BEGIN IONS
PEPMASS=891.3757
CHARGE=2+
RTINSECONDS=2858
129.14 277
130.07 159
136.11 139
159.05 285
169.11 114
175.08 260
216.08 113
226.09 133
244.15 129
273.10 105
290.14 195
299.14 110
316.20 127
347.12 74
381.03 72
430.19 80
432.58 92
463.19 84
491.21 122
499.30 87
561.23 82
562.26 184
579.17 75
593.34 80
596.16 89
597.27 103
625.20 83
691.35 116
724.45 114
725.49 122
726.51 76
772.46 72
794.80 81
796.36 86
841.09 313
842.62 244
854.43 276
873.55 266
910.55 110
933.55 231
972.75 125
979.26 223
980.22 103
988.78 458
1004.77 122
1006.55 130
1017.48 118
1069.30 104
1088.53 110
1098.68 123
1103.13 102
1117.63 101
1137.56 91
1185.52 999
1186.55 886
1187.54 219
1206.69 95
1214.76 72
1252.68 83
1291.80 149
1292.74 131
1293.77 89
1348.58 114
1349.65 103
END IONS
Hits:
1. GSDSSYPAYYESWNR - 99%
Modified residues: none | Molecular formula: C79H104N20O28 | Calculated mass: 1780.7329 Da | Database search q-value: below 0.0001 | Protein's organism: Mus musculus | Stretches of unproven order: G1-S4, S12-N14
Fragment annotation:
mz,ion
1185.52,y9
1186.55,y9 M+1
159.05,immonium W
854.43,y6
175.08,y1
562.26,y4
136.11,immonium Y
1017.48,y7
691.35,y5
1348.58,y10
1088.53,y8
1349.65,y10 M+1
597.27,b6
593.34,y9²⁺
579.17,b6-H2O
347.12,b4

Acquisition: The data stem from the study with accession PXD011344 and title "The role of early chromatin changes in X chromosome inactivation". The sample was prepared from Mus musculus. Recorded for this sample: strain: TX1072 female embryonic stem cell line or derived clone; material: embryonic stem cell nuclear extract; extract: anti-FLAG immunoprecipitation, on-bead digest. The enzyme used for digestion was trypsin. The peptide ions were fragmented by HCD; the mass spectrometer was Orbitrap Fusion. Fragments were measured at unit resolution, so match them within 0.5 m/z.